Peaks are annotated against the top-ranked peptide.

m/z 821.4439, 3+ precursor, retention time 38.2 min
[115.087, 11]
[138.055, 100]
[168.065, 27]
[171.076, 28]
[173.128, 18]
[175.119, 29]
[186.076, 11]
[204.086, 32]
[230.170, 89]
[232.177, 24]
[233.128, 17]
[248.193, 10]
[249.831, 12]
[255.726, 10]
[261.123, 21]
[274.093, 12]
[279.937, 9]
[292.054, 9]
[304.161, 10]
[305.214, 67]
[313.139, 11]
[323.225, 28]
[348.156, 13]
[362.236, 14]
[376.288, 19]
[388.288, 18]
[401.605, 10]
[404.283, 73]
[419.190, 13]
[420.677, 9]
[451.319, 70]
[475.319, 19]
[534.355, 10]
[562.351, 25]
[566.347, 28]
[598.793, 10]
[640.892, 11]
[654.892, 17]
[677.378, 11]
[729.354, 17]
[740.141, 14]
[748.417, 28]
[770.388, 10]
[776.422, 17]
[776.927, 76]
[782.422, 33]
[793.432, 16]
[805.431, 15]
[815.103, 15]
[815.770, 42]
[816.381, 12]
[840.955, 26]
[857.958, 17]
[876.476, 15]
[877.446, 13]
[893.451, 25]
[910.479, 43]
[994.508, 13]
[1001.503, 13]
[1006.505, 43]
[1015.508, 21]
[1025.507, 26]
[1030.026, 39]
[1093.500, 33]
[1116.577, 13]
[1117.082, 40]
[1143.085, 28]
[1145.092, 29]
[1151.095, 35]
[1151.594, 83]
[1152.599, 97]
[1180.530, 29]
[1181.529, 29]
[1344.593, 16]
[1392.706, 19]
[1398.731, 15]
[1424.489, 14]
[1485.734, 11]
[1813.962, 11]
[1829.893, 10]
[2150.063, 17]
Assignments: 451.319 = y1; 566.347 = y2; 782.422 = y4; 910.479 = y5; 1025.507 = y6; 857.958 = y9(2+); 994.508 = y12(2+); 1030.026 = y13(2+); 404.283 = b1; 475.319 = b2; 562.351 = b3; 748.417 = b5; 876.476 = b6; 654.892 = b7(2+); 776.927 = b9(2+); 840.955 = b10(2+); 1006.505 = b13(2+); 677.378 = y3-H2O; 893.451 = y5-NH3; 376.288 = a1; 534.355 = a3; 815.770 = prec-NH3(3+); 805.431 = internal QK(+304.21)ED; 305.214 = tag ion
Shortlist:
- (+304.21)-VASGEQK(+304.21)EDQSEDK(+304.21), 0.99
Molecular formula: C85[13C]21H175N21[15N]6O38; Protein: Transforming growth factor beta-1-induced transcript 1 protein (TGFB1I1, O43294); Species: Homo sapiens; Observed mass: 2461.310 Da; Order taken from the database: G4-E5, S11-E12

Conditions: Biological source: Homo sapiens. Digestion enzyme: trypsin. Mass spectrometer Orbitrap Exploris 480, fragmentation HCD.